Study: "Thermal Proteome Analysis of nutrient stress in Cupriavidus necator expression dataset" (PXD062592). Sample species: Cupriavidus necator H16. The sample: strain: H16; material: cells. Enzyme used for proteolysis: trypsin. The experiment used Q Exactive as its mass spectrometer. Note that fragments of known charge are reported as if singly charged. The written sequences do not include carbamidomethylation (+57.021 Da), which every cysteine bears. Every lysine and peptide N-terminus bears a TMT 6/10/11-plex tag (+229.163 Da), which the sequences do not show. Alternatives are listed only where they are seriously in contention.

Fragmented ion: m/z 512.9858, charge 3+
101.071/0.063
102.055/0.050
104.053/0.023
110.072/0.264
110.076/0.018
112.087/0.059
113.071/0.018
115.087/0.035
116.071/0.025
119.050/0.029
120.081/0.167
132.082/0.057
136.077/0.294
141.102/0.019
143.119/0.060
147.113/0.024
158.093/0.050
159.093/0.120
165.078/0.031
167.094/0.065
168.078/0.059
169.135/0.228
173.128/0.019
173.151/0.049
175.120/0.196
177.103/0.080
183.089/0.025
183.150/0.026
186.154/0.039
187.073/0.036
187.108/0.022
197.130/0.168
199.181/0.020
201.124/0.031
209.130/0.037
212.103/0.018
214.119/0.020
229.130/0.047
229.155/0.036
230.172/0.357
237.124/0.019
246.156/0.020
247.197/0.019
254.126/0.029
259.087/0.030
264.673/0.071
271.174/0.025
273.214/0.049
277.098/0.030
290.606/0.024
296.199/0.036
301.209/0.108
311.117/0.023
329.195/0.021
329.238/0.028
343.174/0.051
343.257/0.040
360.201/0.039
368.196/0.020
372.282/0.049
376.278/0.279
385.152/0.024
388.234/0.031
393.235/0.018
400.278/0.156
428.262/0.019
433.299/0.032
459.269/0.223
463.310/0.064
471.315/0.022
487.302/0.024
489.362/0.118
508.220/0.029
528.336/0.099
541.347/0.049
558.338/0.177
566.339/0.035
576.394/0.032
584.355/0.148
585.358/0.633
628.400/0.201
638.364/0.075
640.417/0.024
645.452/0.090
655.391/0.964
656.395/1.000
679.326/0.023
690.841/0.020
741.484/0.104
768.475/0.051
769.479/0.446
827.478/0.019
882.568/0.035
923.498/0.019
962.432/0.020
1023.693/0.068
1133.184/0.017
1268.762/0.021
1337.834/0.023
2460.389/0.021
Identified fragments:
mz,ion
656.395,b5
655.391,y6
585.358,b4
769.479,b6
230.172,whole tag
169.135,int. PV-CO
459.269,y4
628.400,a5
558.338,y5
197.130,int. PV
400.278,b2
301.209,b1
741.484,a6
528.336,b3
638.364,y6-NH3
101.071,immonium Q
112.087,immonium R-NH3
768.475,y7
343.174,y3-NH3
273.214,a1
372.282,a2
229.130,y2-NH3
360.201,y3
296.199,int. PVV
566.339,int. PVVNR
882.568,b7
214.119,int. VN
246.156,y2
Assignment: AVQGALLPVVNRA (99%)
Formula: C66[13C]4H122N19[15N]O18
Calculated mass: 1535.9351 Da
Explained intensity: 60%
Bond coverage: 11 of 12
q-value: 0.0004
Protein match: 3-Oxoacyl-[acyl-carrier protein] reductase (H16_B2496, Q0JY96)
Residues: 218-230
Observed mass: 1535.936 Da
Order not fixed by the main ion series: R12-A13